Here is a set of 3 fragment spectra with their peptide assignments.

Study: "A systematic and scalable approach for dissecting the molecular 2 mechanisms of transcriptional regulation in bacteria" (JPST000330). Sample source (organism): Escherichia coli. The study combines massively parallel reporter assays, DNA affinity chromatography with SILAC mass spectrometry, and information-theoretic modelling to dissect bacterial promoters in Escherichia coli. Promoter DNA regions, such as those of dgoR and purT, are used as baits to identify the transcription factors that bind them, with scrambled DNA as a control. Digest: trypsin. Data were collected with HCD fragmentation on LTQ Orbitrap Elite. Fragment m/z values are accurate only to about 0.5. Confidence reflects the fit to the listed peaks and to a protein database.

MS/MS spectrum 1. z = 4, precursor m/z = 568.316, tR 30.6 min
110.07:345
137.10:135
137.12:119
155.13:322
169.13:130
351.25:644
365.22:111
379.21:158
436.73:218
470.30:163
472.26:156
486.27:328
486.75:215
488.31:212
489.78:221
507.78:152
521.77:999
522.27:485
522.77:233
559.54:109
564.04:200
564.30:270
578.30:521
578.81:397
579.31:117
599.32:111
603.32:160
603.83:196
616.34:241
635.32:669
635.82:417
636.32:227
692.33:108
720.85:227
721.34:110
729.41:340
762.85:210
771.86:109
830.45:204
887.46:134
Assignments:
mz,ion
365.22,y_6^2
486.27,y_4
522.27,y_9^2
564.04,precursor-18^4
603.83,y_10^2
720.85,b_11^2
729.41,y_6
771.86,b_12^2
830.45,y_7
Matches: {"RFLSRLQYYVNTDQLVVR": "very likely, 90%"}
Mods: none | Formula: C103H164N30O28 | Stretches of unproven order: R1-Y8, V10-N11, D13-Q14, L15-R18

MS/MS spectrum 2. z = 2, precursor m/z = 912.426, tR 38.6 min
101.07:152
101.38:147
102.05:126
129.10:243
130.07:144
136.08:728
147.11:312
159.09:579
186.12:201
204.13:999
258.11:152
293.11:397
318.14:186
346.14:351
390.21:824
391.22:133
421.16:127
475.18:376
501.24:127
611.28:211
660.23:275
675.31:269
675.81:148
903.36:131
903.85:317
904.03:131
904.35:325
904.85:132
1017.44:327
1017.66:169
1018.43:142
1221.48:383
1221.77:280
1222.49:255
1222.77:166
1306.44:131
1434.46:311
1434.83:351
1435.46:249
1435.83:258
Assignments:
mz,ion
129.10,y_1-18
136.08,immonium Y
147.11,y_1
159.09,immonium W
186.12,y_2-18
204.13,y_2
318.14,a_3
346.14,b_3
390.21,y_3
391.22,y_3 isotope
475.18,b_4
501.24,y_4-17
611.28,y_11^2
660.23,b_6
675.31,y_12^2
903.85,precursor-18^2
904.35,precursor-17^2
1017.44,y_9
1221.48,y_11
1306.44,b_12
1434.83,b_13
Matches: {"[-17.0265]-QAYEQGFSQRGAQWGK": "near certain, 99%"}
Mods: cyclisation to pyroglutamate on the N-terminus | Formula: C81H114N24O25 | Stretches of unproven order: Q1-Y3, S8-A12

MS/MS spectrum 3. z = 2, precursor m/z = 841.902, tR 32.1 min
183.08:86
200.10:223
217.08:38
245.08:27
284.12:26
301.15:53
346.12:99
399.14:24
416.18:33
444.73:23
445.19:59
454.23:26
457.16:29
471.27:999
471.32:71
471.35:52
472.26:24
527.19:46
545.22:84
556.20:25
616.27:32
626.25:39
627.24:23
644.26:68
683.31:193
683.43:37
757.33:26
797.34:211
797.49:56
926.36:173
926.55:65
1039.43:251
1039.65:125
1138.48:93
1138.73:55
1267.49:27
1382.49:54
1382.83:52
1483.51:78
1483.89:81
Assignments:
mz,ion
183.08,b_2-17
200.10,b_2
284.12,b_3-17
301.15,b_3
399.14,b_4-17
416.18,b_4
454.23,y_5-17
471.27,y_5
527.19,b_5-18
545.22,b_5
616.27,a_6
626.25,b_6-18
644.26,b_6
683.31,y_7
757.33,b_7
797.34,y_8
926.36,y_9
1039.43,y_10
1138.48,y_11
1267.49,y_12
1382.49,y_13
1483.89,y_14
Matches: {"AQTDEVLENPDPRGAA": "near certain, 99%"}
Mods: none | Formula: C69H111N21O28 | Stretches of unproven order: A1-Q2, P10-D11, P12-A16